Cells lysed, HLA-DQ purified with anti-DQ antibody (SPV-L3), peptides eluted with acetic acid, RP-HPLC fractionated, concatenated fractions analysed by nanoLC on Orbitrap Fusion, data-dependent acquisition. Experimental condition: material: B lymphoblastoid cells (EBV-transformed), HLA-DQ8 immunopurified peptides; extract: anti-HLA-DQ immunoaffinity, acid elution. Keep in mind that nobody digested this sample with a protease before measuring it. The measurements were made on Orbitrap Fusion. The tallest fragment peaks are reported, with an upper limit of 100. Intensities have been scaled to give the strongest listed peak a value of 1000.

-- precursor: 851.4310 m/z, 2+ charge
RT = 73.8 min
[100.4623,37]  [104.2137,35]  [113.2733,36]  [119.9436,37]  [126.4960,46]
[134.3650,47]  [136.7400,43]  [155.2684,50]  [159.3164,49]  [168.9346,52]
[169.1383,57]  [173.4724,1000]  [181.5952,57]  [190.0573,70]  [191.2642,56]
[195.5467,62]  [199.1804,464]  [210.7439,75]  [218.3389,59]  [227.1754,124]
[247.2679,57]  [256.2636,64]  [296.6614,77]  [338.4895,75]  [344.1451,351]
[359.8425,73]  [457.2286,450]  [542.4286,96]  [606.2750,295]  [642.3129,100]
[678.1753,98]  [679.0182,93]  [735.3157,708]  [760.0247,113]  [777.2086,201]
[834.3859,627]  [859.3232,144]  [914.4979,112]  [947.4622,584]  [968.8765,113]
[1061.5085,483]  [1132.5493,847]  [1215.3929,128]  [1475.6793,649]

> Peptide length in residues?
Residues: 15.

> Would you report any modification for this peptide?
None.

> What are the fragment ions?
199.1804 a2, 227.1754 b2, 344.1451 int IDD, 457.2286 b4, 606.2750 y5, 735.3157 y6, 834.3859 y7, 947.4622 y8, 1061.5085 y9, 1132.5493 y10, 1475.6793 y13

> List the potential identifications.
* IIDDLANLVENTDEK: secure